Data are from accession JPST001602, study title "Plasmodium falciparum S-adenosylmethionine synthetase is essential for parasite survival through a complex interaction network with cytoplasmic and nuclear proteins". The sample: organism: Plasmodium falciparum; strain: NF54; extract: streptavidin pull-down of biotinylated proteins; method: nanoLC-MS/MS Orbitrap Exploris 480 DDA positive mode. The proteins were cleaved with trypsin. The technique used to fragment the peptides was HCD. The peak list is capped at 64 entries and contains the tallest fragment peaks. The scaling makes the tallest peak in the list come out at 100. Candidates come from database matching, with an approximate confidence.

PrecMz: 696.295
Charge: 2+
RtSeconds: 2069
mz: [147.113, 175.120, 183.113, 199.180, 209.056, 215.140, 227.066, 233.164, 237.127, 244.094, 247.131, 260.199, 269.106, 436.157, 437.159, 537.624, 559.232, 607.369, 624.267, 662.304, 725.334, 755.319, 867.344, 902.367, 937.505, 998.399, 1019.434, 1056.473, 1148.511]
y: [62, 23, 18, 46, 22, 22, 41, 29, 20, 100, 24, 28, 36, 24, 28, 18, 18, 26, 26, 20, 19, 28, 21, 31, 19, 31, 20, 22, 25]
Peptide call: DQEDEIHMFLD (0.99)
Modified residues: none
Theoretical neutral mass: 1390.5711 Da
Backbone bonds with an ion: 5 of 10
Precursor neutral mass: 1390.575 Da
Peptide ends: one end was not made by the enzyme
Explained peaks: b2-NH3 = 227.066, b2 = 244.094, y2 = 247.131, y5 = 662.304, b7 = 867.344, b8 = 998.399, y9 = 1148.511